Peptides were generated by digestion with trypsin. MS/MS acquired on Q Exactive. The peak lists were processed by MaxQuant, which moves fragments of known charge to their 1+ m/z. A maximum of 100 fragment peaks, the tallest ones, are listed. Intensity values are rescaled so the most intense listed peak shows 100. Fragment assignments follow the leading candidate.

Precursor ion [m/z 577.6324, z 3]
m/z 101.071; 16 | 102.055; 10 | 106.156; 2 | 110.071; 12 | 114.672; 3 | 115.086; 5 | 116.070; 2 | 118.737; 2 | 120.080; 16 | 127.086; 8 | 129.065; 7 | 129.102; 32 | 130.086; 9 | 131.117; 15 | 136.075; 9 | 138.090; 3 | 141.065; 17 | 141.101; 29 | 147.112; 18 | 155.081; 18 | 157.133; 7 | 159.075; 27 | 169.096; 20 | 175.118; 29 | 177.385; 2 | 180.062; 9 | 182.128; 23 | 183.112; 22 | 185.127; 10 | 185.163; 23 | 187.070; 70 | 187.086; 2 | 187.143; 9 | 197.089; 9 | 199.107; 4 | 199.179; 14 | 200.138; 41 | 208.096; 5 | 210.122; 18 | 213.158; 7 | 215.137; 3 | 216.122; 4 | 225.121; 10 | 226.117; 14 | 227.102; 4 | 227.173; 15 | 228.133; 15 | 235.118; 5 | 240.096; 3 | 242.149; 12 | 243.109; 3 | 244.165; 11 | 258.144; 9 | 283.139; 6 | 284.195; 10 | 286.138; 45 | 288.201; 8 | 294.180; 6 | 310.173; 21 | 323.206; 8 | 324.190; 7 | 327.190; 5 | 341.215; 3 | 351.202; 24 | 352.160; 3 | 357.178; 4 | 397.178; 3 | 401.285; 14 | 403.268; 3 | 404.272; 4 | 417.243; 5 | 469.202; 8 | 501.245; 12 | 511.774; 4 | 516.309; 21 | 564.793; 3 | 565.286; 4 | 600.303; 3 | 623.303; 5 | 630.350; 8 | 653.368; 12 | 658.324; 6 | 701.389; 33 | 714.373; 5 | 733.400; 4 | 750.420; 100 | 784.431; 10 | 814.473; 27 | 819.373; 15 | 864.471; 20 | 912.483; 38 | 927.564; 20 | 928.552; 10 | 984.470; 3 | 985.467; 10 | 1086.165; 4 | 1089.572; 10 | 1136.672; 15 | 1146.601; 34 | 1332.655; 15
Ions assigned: 175.118 y1 +R, 288.201 y2 +L, 401.285 y3 +I, 516.309 y4 +D, 653.368 y5 +H, 327.190 y5^2+, 750.420 y6 +P, 864.471 y7 +N, 1089.572 y9 +PQ, 1146.601 y10 +G, 1332.655 y12 +AD, 187.070 b2 +GE, 286.138 b3 +V, 733.400 y6-NH3, 564.793 y10-H2O^2+, 565.286 y10-NH3^2+, 658.324 y12-NH3^2+, 714.373 y13-H2O^2+, 159.075 a2, 258.144 a3, 283.139 internal-GPQ, 284.195 internal-VIA, 357.178 internal-IADG, 397.178 internal-GPQN, 101.071 Q immonium, 102.055 E immonium, 110.071 H immonium
Peptide: GEVIADGPQNPHDILR
Est. probability: 0.99
Alternative assignments: -
Elemental formula: C74H119N23O25
Matched intensity: 38%
Order not fixed by the main ion series: G1-E2, A5-D6, P8-Q9